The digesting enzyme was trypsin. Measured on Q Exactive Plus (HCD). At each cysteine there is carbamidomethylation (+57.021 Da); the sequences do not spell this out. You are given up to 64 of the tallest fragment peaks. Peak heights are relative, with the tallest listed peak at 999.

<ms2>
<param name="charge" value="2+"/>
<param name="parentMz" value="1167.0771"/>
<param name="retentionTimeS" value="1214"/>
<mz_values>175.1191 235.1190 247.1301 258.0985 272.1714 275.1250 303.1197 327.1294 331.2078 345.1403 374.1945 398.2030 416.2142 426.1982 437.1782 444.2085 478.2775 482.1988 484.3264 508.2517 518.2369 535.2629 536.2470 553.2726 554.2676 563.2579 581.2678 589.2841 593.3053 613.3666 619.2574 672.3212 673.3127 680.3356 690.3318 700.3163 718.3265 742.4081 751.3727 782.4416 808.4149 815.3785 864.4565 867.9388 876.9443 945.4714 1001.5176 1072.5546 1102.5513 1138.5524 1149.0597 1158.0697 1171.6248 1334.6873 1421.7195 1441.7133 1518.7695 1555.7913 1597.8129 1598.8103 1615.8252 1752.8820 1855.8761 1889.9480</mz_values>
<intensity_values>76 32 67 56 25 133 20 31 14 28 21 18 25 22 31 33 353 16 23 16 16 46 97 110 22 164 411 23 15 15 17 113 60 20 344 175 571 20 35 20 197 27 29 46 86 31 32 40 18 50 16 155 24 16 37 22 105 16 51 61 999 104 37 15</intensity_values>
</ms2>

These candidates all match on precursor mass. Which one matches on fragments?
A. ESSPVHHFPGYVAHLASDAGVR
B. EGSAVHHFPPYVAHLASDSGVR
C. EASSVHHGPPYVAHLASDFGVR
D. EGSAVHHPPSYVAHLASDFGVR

The peptide is EGSAVHHPPSYVAHLASDFGVR (D).

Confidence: confident, 99%
Identified fragments: 175.12 [y1]; 235.12 [int HP]; 247.13 [int HH-CO]; 275.13 [int HH]; 327.13 [b4-H2O]; 331.21 [y3]; 345.14 [b4]; 374.19 [int VHH]; 416.21 [a5]; 426.20 [b5-H2O]; 444.21 [b5]; 478.28 [y4]; 553.27 [a6]; 563.26 [b6-H2O]; 581.27 [b6]; 593.31 [y5]; 680.34 [y6]; 690.33 [a7]; 700.32 [b7-H2O]; 718.33 [b7]; 751.37 [y7]; 808.41 [y15++]; 815.38 [b8]; 864.46 [y8]; 867.94 [y16-H2O++]; 876.94 [y16++]; 945.47 [y17++]; 1001.52 [y9]; 1072.55 [y10]; 1102.55 [y21++]; 1158.07 [prec-H2O++]; 1171.62 [y11]; 1334.69 [y12]; 1421.72 [y13]; 1518.77 [y14]; 1597.81 [y15-H2O]; 1598.81 [y15-NH3]; 1615.83 [y15]; 1752.88 [y16]; 1855.88 [b18]; 1889.95 [y17]